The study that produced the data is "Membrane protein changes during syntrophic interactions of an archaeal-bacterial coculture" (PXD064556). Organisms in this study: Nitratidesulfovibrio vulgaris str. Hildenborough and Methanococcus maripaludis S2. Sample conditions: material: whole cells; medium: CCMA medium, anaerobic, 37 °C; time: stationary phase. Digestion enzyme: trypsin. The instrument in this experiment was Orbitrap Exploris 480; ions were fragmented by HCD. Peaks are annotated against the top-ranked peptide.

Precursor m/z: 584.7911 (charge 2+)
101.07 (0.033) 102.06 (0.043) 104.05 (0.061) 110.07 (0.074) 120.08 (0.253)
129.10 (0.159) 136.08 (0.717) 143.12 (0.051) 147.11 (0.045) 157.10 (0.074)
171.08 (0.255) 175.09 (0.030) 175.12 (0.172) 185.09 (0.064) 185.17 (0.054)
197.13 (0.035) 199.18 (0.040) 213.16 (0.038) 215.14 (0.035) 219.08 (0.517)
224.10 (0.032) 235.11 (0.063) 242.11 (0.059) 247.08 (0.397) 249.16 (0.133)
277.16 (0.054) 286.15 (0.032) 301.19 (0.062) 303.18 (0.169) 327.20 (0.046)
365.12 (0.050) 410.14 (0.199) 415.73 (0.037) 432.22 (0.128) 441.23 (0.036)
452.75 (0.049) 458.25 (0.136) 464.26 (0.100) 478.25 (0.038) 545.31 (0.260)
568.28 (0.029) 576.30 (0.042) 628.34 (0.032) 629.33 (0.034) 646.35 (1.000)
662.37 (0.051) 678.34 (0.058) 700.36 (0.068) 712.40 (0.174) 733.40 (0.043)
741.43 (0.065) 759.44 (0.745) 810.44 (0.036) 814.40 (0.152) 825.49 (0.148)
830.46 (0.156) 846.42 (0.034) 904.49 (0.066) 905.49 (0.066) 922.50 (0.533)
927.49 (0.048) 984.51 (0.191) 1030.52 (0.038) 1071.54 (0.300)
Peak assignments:
ion	m/z
y1 +R	175.12
y2 +Q	303.18
y3 +E	432.22
y4 +L	545.31
y5 +T	646.35
y6 +L	759.44
y7 +Y	922.50
b2 +DM	247.08
b3 +Y	410.14
y2-NH3	286.15
y5-H2O	628.34
y5-NH3	629.33
y6-H2O	741.43
y7-H2O	904.49
y7-H2O 2+	452.75
a2	219.08
LT-H2O internal	197.13
LT internal	215.14
YL-CO internal	249.16
YL internal	277.16
Imm-Q	101.07
Imm-E	102.06
Imm-M	104.05
Imm-Y	136.08
Best hit: DMYLTLEQR
Chance of being right: 0.99
PTMs: none; Monoisotopic mass: 1167.5594 Da; Precursor error: +7.0 ppm; Share of listed intensity explained: 62%; Cleavages seen: 7 of 8; Source protein: Conserved domain protein (DVU_0021, Q72G40); Observed mass: 1167.568 Da